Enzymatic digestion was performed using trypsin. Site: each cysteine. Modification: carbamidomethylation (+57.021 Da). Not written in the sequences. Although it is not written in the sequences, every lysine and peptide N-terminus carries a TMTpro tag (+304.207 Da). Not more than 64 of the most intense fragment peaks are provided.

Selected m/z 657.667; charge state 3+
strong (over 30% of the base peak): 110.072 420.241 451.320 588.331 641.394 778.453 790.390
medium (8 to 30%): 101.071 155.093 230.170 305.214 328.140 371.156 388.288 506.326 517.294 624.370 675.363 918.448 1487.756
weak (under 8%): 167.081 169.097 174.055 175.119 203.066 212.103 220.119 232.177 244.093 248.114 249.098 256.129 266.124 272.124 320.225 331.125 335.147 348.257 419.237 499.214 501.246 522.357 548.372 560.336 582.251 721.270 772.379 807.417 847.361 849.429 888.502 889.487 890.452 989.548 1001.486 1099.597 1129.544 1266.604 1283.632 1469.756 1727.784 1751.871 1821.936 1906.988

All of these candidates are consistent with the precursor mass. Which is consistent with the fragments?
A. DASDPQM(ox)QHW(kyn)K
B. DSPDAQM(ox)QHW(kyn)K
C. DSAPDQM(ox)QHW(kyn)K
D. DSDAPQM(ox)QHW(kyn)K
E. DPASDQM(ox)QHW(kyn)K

The answer is E, DPASDQM(ox)QHW(kyn)K.

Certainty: 90%
Ion assignments: {"451.320": "y1 +K", "641.394": "y2 +W(kyn)", "778.453": "y3 +H", "420.241": "b1 +D", "517.294": "b2 +P", "588.331": "b3 +A", "675.363": "b4 +S", "790.390": "b5 +D", "918.448": "b6 +Q", "624.370": "y2-NH3", "888.502": "y4-H2O", "889.487": "y4-NH3", "989.548": "y5-CH4SO", "1487.756": "y10-CH4SO", "772.379": "b5-H2O", "1001.486": "b7-CH4SO", "1129.544": "b8-CH4SO", "1266.604": "b9-CH4SO", "560.336": "a3", "890.452": "a6", "169.097": "int PA", "203.066": "int SD", "244.093": "int DQ", "256.129": "int PAS", "266.124": "int QH", "328.140": "int HW(kyn)", "331.125": "int SDQ", "371.156": "int PASD", "499.214": "int PASDQ", "101.071": "imm(Q)", "110.072": "imm(H)", "305.214": "tag ion"}